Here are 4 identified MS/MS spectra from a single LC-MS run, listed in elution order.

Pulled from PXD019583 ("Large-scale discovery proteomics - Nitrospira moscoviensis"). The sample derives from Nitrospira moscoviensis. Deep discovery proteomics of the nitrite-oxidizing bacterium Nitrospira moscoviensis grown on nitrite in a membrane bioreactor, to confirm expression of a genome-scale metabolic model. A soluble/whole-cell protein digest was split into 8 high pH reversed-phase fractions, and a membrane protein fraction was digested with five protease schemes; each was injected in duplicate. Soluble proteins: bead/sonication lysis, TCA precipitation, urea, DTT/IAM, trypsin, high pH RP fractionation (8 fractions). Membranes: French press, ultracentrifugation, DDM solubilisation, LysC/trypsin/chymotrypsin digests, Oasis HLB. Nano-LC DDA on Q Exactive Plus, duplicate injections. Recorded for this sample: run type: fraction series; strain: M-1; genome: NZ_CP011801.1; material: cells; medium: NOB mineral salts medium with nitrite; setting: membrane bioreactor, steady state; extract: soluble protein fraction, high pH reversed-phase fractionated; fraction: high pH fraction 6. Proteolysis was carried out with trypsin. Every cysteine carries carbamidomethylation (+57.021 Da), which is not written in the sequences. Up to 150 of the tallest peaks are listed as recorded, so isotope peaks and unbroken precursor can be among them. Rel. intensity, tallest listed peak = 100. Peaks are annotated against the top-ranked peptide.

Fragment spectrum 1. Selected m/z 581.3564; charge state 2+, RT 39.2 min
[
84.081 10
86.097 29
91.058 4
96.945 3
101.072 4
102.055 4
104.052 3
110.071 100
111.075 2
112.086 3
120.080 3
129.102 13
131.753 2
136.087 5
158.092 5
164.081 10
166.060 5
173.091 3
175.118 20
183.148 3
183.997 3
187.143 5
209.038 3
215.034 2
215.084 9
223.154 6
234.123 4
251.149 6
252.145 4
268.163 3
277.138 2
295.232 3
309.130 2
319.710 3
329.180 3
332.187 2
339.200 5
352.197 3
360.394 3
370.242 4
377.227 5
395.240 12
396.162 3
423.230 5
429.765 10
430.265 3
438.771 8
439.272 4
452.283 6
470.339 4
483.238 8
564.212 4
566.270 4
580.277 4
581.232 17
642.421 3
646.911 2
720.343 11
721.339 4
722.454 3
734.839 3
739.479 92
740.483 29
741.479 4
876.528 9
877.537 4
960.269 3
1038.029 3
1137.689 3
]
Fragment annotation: [(175.118, "y1 +R"), (642.421, "y5"), (739.479, "y6 +P"), (370.242, "y6++"), (876.528, "y7 +H"), (438.771, "y7++"), (173.091, "b2 +AT"), (423.230, "b4 +LH"), (158.092, "y1-NH3"), (722.454, "y6-NH3"), (268.163, "b3-H2O"), (395.240, "a4"), (223.154, "internal-LH-CO"), (251.149, "internal-LH"), (339.200, "internal-PIQ"), (352.197, "internal-TLH"), (452.283, "internal-PIQI"), (86.097, "imm L/I"), (101.072, "imm Q"), (110.071, "imm H"), (112.086, "imm R-NH3"), (111.075, "imm H isotope"), (439.272, "y7++ isotope"), (740.483, "y6 isotope"), (877.537, "y7 isotope")]
Top hit: ATLHPIQIIR, very high
Error: -4.1 ppm | Backbone bonds with an ion: 5 of 9 | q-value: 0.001

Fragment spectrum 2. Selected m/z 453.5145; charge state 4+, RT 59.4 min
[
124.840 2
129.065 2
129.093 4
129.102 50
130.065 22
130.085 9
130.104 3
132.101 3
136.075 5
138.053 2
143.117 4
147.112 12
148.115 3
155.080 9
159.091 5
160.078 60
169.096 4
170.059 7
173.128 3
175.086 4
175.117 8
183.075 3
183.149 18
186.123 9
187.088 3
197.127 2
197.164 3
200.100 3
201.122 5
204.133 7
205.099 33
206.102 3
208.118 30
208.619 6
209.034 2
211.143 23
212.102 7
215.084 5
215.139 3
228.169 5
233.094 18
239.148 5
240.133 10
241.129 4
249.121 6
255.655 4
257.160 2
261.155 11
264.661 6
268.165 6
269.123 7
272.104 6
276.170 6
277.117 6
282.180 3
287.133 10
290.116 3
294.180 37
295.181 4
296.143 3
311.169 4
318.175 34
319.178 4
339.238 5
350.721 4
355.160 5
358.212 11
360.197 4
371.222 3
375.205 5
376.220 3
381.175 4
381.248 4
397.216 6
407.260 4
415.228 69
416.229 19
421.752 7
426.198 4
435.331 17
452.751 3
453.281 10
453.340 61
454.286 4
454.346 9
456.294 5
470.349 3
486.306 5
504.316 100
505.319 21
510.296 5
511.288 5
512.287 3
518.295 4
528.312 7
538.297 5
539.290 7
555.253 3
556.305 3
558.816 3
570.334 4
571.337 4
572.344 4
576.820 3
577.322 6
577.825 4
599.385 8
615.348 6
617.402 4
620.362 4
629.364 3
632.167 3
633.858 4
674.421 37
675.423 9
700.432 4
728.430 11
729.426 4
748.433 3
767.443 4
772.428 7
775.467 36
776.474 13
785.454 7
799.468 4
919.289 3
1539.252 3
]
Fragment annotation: [(147.112, "y1 +K"), (204.133, "y2 +G"), (261.155, "y3 +G"), (318.175, "y4 +G"), (415.228, "y5 +P"), (208.118, "y5++"), (528.312, "y6 +L"), (264.661, "y6++"), (257.160, "b2 +QK"), (556.305, "b5 +DLA"), (129.102, "y1-H2O"), (130.085, "y1-NH3"), (186.123, "y2-H2O"), (511.288, "y6-NH3"), (239.148, "b2-H2O"), (240.133, "b2-NH3"), (355.160, "b3-NH3"), (538.297, "b5-H2O"), (748.433, "b7-H2O"), (576.820, "b10-H2O++"), (633.858, "b11-NH3++"), (212.102, "internal-PGG"), (268.165, "internal-LPG"), (269.123, "internal-PGGG"), (282.180, "internal-LAP"), (339.238, "internal-PLK"), (381.248, "internal-ILPG"), (518.295, "internal-LKEF"), (615.348, "internal-PLKEF"), (728.430, "internal-PLKEFI"), (130.104, "y1-H2O isotope"), (148.115, "y1 isotope"), (208.619, "y5++ isotope"), (319.178, "y4 isotope"), (416.229, "y5 isotope")]
Top hit: QKDLAPLKEFILPGGGK, high
Error: -3.5 ppm | Backbone bonds with an ion: 8 of 16 | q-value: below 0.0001
Likely co-fragmented peptide: MTGIPLFK/2 at m/z 453.76, with b2 233.094, b3 290.116, y2 294.180, y3 407.260, y4 504.316, y5 617.402, y6 674.421, y7 775.467

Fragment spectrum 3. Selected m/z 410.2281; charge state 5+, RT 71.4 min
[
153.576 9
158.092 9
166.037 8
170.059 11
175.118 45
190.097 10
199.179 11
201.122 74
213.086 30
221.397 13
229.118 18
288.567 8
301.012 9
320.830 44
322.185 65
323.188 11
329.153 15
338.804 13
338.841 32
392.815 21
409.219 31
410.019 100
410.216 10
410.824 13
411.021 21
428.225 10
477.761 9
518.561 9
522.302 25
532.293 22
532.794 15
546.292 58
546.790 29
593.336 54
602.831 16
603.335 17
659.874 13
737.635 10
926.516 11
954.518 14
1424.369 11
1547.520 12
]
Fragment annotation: [(175.118, "y1 +R"), (322.185, "y2 +F"), (329.153, "b3 +RGD"), (428.225, "b7++"), (954.518, "b8 +V"), (477.761, "b8++"), (546.292, "b9++ +H"), (602.831, "b10++ +I"), (158.092, "y1-NH3"), (926.516, "a8"), (323.188, "y2 isotope"), (546.790, "b9++ isotope"), (603.335, "b10++ isotope")]
Top hit: RGDLYLHVHILPDPVFR, high
Error: -5.9 ppm | Backbone bonds with an ion: 7 of 16 | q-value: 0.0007

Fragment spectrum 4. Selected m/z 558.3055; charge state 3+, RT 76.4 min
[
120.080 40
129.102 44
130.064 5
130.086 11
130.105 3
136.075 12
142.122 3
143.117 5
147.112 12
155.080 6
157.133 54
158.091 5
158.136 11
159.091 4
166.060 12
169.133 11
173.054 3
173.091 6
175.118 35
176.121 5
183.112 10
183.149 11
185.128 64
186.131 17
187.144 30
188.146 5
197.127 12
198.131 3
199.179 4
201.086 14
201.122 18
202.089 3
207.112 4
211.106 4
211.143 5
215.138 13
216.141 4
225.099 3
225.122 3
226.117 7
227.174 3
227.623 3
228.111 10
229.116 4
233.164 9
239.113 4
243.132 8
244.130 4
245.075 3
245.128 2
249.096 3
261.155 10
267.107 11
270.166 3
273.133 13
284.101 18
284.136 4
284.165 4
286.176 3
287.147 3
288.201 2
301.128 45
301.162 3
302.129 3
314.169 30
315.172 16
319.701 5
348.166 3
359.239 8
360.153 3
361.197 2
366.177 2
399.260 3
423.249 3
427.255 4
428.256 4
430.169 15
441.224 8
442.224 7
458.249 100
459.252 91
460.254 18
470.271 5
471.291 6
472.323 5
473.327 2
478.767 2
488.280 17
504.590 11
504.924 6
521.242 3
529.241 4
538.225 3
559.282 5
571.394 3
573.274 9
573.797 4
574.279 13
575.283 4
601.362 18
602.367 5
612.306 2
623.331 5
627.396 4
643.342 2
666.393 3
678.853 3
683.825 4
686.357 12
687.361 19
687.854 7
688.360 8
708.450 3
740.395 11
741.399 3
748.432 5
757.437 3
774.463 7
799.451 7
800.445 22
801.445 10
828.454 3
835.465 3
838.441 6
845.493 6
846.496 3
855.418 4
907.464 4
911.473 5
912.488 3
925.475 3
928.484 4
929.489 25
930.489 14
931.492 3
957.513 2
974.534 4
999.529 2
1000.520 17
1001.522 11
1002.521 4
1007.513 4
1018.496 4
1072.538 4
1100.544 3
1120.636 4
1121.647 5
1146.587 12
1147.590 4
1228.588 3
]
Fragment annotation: [(175.118, "y1 +R"), (288.201, "y2 +L"), (359.239, "y3 +A"), (488.280, "y4 +E"), (601.362, "y5 +L"), (748.432, "y6 +F"), (835.465, "y7 +S"), (1007.513, "y9 +GD"), (201.086, "b2 +AE"), (470.271, "b4 +RL"), (284.165, "b5++ +P"), (666.393, "b6 +V"), (838.441, "b8 +GD"), (925.475, "b9 +S"), (1072.538, "b10 +F"), (158.091, "y1-NH3"), (907.464, "b9-H2O"), (173.091, "a2"), (120.080, "imm F"), (176.121, "y1 isotope"), (202.089, "b2 isotope"), (602.367, "y5 isotope")]
Top hit: AERLPVGDSFLEALR, very high
Error: +0.2 ppm | Backbone bonds with an ion: 11 of 14 | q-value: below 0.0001
Likely co-fragmented peptide: LAELLDPWR/2 at m/z 556.81, with b2 185.128, b3 314.169, y2 361.197, b4 427.255, y3 458.249, y4 573.274, y5 686.357, y7 928.484